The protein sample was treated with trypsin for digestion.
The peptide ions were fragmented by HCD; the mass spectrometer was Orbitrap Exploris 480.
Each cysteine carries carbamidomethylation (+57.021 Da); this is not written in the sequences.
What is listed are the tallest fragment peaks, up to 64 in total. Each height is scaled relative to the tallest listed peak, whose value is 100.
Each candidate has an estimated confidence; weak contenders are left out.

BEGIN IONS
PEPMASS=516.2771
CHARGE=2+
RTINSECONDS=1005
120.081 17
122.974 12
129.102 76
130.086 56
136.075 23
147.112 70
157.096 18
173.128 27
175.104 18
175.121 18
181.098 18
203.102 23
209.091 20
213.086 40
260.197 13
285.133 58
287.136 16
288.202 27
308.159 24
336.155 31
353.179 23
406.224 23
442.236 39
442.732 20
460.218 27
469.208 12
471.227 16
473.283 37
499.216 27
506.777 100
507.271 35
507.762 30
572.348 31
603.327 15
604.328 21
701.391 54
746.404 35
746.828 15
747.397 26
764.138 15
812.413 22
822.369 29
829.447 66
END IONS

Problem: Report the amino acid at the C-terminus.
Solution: Arginine, R.

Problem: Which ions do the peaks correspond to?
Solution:
mz,ion
829.45,y7
701.39,y6
473.28,y4
507.27,parent-H2O²⁺
572.35,y5
507.76,parent-NH3²⁺
288.20,y2
203.10,b2
406.22,y7-H2O²⁺
175.10,a2

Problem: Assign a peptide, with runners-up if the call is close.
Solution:
1. TTQEVNALR	99%

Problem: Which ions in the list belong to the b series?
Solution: b2.

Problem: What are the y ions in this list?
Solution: y2, y4, y5, y6 and y7.

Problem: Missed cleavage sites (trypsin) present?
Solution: No.

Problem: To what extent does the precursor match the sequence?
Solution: The error is -1.0 ppm relative to the theoretical m/z of 516.2776.